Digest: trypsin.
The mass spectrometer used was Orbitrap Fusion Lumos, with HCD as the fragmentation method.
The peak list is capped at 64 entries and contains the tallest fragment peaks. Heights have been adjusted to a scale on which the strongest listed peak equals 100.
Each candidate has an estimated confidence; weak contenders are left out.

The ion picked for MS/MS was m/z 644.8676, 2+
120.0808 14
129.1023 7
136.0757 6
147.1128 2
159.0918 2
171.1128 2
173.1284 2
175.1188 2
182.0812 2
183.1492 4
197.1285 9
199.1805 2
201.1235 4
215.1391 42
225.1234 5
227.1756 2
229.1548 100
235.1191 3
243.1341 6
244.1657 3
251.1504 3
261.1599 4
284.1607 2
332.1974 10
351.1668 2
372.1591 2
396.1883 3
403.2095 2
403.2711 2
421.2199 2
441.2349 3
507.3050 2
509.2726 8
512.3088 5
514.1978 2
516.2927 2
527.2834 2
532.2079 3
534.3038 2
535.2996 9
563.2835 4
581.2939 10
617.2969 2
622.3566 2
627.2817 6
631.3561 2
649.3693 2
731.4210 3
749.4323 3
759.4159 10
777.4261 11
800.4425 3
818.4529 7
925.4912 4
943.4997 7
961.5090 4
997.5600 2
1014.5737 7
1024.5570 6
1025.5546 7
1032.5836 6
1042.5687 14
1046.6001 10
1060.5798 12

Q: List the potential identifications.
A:
- EIGNLLHPSVPI (0.99)

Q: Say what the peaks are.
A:
- 171.1128: int(IG)
- 197.1285: int(VP)
- 199.1805: int(LL-CO)
- 215.1391: a2
- 225.1234: b2-H2O
- 227.1756: int(LL)
- 229.1548: y2
- 235.1191: int(HP)
- 243.1341: b2
- 251.1504: int(LH)
- 284.1607: int(PSV)
- 396.1883: b4-H2O
- 421.2199: int(HPSV)
- 509.2726: b5-H2O
- 512.3088: y5
- 527.2834: b5
- 622.3566: b6-H2O
- 631.3561: y6-H2O
- 649.3693: y6
- 749.4323: a7
- 759.4159: b7-H2O
- 777.4261: b7
- 943.4997: b9-H2O
- 961.5090: b9
- 1032.5836: a10
- 1042.5687: b10-H2O
- 1046.6001: y10
- 1060.5798: b10

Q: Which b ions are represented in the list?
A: b2, b5, b7, b9 and b10.